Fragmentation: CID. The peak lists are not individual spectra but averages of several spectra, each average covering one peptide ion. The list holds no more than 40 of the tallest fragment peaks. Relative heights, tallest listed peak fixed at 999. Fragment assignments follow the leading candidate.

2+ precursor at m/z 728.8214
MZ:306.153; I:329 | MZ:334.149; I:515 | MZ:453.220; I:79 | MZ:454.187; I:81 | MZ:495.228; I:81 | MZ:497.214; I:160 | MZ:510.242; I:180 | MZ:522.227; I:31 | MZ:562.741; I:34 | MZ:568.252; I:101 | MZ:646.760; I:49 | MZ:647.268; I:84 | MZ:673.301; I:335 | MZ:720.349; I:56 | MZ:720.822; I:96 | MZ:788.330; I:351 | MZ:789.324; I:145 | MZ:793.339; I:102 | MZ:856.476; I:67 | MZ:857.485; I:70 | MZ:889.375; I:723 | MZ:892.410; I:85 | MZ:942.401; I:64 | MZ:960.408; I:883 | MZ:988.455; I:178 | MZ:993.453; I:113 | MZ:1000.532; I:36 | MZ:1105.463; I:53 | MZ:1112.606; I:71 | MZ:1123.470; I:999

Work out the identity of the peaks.
ion	m/z
y9	1123.470
y8	960.408
y7	889.375
b2	334.149
y6	788.330
y5	673.301
a2	306.153
y4	510.242
b3	497.214
y6 M+1	789.324
b4	568.252
y3	453.220
y8-H2O	942.401
y9-H2O	1105.463
y10-NH3++	646.760
internal WYAT	522.227

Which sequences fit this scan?
FWYATDYGMFR
Confidence: high

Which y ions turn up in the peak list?
y3, y4, y5, y6, y7, y8 and y9.

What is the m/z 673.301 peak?
m/z 673.301 is assigned as y5, that is, the last 5 residues (YGMFR), charge 1+.